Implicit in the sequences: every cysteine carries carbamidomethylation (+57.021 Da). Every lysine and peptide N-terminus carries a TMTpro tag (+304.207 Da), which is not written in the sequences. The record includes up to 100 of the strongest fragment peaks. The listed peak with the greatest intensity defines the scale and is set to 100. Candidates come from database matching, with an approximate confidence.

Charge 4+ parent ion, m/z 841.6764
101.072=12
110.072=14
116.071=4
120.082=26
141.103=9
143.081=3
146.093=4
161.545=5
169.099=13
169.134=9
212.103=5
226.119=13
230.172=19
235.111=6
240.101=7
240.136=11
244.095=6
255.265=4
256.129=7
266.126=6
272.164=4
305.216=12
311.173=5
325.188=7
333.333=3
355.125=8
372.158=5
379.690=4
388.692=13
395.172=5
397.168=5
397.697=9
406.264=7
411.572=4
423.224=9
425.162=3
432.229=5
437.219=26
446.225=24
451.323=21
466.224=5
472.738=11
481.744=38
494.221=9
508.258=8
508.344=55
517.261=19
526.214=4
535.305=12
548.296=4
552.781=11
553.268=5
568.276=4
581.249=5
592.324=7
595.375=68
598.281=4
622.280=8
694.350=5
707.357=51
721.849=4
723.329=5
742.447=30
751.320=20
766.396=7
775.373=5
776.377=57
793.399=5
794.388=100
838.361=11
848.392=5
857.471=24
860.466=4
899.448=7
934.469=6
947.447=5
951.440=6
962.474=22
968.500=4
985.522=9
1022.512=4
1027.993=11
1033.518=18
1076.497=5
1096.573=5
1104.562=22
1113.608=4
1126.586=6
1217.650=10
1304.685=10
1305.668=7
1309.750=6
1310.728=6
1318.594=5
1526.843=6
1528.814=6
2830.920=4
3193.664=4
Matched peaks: {"451.323": "y1+", "508.344": "y2+", "595.375": "y3+", "742.447": "y4+", "857.471": "y5+", "985.522": "y6+", "1113.608": "y7+", "406.264": "b1+", "535.305": "b2+", "592.324": "b3+", "707.357": "b4+", "794.388": "b5+", "962.474": "b7+", "1033.518": "b8+", "1104.562": "b9+", "1217.650": "b10+", "1304.685": "b11+", "899.448": "b15++", "1027.993": "b17++", "968.500": "y6-NH3+", "1096.573": "y7-NH3+", "548.296": "y7-H2O++", "776.377": "b5-H2O+", "766.396": "a5+", "141.103": "PA-CO internal", "143.081": "AA internal", "169.099": "PA internal", "226.119": "PQ internal", "235.111": "FS internal", "240.136": "PAA internal", "244.095": "QD internal", "256.129": "SPA internal", "266.126": "HQ internal", "272.164": "ALS internal", "311.173": "PAAA internal", "325.188": "PVQ internal", "395.172": "HQE internal", "397.168": "QMH internal", "494.221": "PQMH internal", "526.214": "MHQE internal", "568.276": "PVQQD internal", "622.280": "PQMHQ internal", "751.320": "PQMHQE internal", "101.072": "Imm-Q", "110.072": "Imm-H", "120.082": "Imm-F", "305.216": "cleaved tag"}
Interpretation: TEGDSPAAALSPQMHQEPVQQDFSGK
Assignment confidence: high
Close rivals: n/a
Elemental formula: C132[13C]14H229N35[15N]4O49S; Precursor error: +2.0 ppm; Share of listed intensity explained: 66%; Backbone bonds with an ion: 19 of 25; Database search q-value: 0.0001; From protein: Ankyrin-2 (Ank2, Q8C8R3); Order not fixed by the main ion series: P6-A7, P12-H15, Q16-E17, P18-V19

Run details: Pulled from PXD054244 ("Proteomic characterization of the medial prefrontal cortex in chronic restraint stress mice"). The sample derives from Mus musculus. Recorded for this sample: material: medial prefrontal cortex. Digestion: trypsin. Mass spectrometer: Orbitrap Fusion Lumos.